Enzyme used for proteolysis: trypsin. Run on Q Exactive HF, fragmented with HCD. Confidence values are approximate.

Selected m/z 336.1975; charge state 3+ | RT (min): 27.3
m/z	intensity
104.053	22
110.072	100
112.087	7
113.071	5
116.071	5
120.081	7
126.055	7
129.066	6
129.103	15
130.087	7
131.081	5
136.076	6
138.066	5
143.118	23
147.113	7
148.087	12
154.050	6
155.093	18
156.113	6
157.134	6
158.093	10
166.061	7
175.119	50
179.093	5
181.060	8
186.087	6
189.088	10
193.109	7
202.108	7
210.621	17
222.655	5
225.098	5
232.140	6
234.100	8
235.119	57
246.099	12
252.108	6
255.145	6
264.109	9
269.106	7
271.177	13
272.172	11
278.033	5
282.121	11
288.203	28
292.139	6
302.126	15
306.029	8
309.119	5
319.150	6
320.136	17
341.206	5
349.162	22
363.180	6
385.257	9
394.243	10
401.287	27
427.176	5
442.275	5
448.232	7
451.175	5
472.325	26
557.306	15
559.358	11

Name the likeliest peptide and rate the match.
PHNVSAIIR, probability 99%

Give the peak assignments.
- Imm-H, 110.07
- Imm-R-17, 112.09
- y1-17, 158.09
- y1, 175.12
- b2, 235.12
- int. HN, 252.11
- y2-17, 271.18
- y2, 288.20
- b3, 349.16
- y3, 401.29
- b4, 448.23
- y4, 472.33
- y5, 559.36